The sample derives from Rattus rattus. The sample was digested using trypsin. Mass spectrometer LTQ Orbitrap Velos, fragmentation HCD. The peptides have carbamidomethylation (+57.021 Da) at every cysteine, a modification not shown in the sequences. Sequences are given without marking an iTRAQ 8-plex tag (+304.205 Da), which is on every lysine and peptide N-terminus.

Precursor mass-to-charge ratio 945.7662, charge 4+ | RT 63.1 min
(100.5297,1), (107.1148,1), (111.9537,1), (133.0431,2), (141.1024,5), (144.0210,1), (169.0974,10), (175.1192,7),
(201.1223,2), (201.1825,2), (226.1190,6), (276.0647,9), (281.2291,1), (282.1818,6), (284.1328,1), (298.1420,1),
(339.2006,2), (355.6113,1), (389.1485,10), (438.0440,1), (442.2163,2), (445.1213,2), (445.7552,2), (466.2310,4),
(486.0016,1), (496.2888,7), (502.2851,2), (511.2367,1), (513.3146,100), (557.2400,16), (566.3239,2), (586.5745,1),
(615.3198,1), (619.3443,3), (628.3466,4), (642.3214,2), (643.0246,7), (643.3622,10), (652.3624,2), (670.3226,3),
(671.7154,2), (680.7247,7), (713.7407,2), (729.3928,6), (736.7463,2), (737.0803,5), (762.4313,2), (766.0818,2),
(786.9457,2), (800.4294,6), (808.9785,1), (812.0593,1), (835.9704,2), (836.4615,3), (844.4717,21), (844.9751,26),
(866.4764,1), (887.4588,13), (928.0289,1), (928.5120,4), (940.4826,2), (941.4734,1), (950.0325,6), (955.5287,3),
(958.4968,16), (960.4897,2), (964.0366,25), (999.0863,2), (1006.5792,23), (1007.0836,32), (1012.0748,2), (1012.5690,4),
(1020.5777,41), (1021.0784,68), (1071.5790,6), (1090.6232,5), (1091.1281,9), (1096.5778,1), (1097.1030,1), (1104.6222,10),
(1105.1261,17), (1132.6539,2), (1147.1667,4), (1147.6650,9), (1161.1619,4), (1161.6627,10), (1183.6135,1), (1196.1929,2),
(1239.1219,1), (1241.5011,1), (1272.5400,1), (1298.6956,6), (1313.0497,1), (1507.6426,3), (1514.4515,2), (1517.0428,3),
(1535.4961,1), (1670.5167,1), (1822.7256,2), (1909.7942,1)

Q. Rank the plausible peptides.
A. RATEQLQTALRDPAALPALCDLLASATDPQIR
Conf.: 0.99

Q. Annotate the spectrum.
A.
m/z 175.1192: y1
m/z 513.3146: y4
m/z 628.3466: y5
m/z 729.3928: y6
m/z 800.4294: y7
m/z 887.4588: y8
m/z 958.4968: y9
m/z 1071.5790: y10
m/z 762.4313: b4
m/z 445.7552: b5++
m/z 502.2851: b6++
m/z 566.3239: b7++
m/z 652.3624: b9++
m/z 786.9457: b11++
m/z 844.4717: b12++
m/z 928.5120: b14++
m/z 619.3443: b14+++
m/z 964.0366: b15++
m/z 643.0246: b15+++
m/z 1020.5777: b16++
m/z 680.7247: b16+++
m/z 1104.6222: b18++
m/z 736.7463: b18+++
m/z 1161.1619: b19++
m/z 1298.6956: b21++
m/z 496.2888: y4-NH3
m/z 940.4826: y9-H2O
m/z 643.3622: b9-H2O++
m/z 835.9704: b12-NH3++
m/z 955.5287: b15-NH3++
m/z 1012.0748: b16-NH3++
m/z 141.1024: int. PA-CO
m/z 169.0974: int. PA
m/z 226.1190: int. PQ
m/z 276.0647: int. CD
m/z 282.1818: int. ALP
m/z 339.2006: int. PQI
m/z 389.1485: int. LCD
m/z 442.2163: int. PALC
m/z 557.2400: int. PALCD
m/z 670.3226: int. PALCDL
m/z 133.0431: C(cam) immonium
m/z 737.0803: b18+++ isotope
m/z 836.4615: b12-NH3++ isotope
m/z 844.9751: b12++ isotope
m/z 941.4734: y9-H2O isotope
m/z 1012.5690: b16-NH3++ isotope
m/z 1021.0784: b16++ isotope
m/z 1105.1261: b18++ isotope
m/z 1161.6627: b19++ isotope

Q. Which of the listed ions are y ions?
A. y1, y4, y5, y6, y7, y8, y9 and y10.

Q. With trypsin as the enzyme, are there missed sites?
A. Count: 2. Location: after R1 and R11.

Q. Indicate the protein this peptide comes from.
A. Importin 4 (Predicted), isoform CRA_b (Ipo4, A6KH24, Rattus norvegicus), residues 23 to 54.

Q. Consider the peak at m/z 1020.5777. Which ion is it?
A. Ion b16++ is the peak at m/z 1020.5777: the first 16 residues (RATEQLQTALRDPAAL), charge 2+.